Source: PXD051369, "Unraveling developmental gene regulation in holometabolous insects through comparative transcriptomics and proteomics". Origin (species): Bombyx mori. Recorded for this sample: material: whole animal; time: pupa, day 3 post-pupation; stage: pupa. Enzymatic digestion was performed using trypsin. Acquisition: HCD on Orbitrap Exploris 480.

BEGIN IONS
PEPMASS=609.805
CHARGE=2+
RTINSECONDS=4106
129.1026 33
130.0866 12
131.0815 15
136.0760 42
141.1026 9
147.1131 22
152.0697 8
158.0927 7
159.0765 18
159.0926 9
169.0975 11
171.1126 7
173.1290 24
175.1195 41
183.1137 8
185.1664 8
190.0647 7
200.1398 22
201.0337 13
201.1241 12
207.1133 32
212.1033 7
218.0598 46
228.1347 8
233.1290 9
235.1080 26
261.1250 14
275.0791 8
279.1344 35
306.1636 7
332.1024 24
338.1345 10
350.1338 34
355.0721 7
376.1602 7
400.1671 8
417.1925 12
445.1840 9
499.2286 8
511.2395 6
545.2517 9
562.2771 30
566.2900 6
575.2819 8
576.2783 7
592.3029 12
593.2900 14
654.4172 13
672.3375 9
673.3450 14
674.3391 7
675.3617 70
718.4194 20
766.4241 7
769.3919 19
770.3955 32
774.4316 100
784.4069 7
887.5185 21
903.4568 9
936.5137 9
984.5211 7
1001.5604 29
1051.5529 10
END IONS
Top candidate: GC[+57.0215]NIVINC[+57.0215]LR, probability 90%
Molecular formula: C49H87N17O15S2 | Theoretical neutral mass: 1217.6009 Da | Explained intensity: 36% | Backbone bonds with an ion: 6 of 9 | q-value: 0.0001 | Observed mass: 1217.595 Da
Peak identities: 175.1195 [y1], 562.2771 [y4], 675.3617 [y5], 774.4316 [y6], 887.5185 [y7], 1001.5604 [y8], 218.0598 [b2], 332.1024 [b3], 445.1840 [b4], 158.0927 [y1-NH3], 545.2517 [y4-NH3], 190.0647 [a2], 417.1925 [a4]